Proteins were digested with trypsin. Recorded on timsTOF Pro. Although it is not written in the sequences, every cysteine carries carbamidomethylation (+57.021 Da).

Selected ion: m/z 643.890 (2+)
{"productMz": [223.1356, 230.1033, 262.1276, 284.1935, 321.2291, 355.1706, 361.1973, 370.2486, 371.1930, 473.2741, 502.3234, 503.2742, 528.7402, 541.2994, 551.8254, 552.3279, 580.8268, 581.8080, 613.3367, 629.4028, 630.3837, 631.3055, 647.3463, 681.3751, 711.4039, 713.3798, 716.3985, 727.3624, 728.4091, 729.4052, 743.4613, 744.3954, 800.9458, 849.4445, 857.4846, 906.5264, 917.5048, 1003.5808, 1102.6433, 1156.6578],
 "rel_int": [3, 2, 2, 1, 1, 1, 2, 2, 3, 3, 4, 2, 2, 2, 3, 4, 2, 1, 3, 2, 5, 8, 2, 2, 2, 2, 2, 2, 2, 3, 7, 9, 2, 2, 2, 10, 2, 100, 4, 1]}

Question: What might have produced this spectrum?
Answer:
* IAVPYIQELLK | confident

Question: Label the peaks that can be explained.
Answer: 284.1935 [b3]; 371.1930 [IQE internal]; 473.2741 [VPYI internal]; 502.3234 [y4]; 551.8254 [y9++]; 552.3279 [y9++ isotope]; 630.3837 [y5]; 631.3055 [PYIQE internal]; 743.4613 [y6]; 906.5264 [y7]; 1003.5808 [y8]; 1102.6433 [y9]; 1156.6578 [y10-NH3]

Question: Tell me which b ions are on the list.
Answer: b3.

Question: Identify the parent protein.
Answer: DNA polymerase I (polA, A0A1J7CBA3), residues 90 to 100.

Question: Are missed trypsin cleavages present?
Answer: There are none.

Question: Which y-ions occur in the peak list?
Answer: y4, y5, y6, y7, y8 and y9.